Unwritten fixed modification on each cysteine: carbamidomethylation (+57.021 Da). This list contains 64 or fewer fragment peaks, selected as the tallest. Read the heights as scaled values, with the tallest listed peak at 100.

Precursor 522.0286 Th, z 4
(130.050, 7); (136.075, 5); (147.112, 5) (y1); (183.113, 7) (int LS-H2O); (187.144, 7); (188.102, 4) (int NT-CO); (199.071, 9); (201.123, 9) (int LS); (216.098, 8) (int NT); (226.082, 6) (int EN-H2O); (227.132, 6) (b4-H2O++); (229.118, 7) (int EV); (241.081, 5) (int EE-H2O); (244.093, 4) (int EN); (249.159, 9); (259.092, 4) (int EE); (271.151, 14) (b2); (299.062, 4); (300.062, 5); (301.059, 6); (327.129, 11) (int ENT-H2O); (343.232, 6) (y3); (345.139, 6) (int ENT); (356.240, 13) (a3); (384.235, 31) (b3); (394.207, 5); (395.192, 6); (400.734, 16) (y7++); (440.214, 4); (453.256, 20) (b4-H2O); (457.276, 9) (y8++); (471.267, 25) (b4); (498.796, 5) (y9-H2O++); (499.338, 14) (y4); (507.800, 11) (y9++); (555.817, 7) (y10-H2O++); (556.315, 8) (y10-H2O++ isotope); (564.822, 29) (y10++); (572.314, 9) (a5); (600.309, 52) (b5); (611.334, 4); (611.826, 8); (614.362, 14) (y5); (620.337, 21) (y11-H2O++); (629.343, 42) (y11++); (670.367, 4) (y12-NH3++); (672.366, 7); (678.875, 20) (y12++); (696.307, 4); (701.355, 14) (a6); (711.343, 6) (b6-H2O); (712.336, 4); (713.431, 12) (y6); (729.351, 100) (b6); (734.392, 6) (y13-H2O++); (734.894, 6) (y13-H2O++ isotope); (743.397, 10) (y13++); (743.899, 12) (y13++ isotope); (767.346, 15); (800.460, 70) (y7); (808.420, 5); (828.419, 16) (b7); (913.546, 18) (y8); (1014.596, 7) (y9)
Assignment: RNLSEEVENTISVDRPVK, probability 0.99
Modified residues: none | Precursor mass error: -0.4 ppm | Explained intensity: 86% | Bonds covered: 15 of 17 | Source protein: Calpain-3 (CAPN3, P20807) | Location: 578-595 | Species: Homo sapiens | Order taken from the database: R1-N2, P16-V17

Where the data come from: The sample was sourced from Homo sapiens. Enzyme: trypsin. The peptide ions were fragmented by HCD.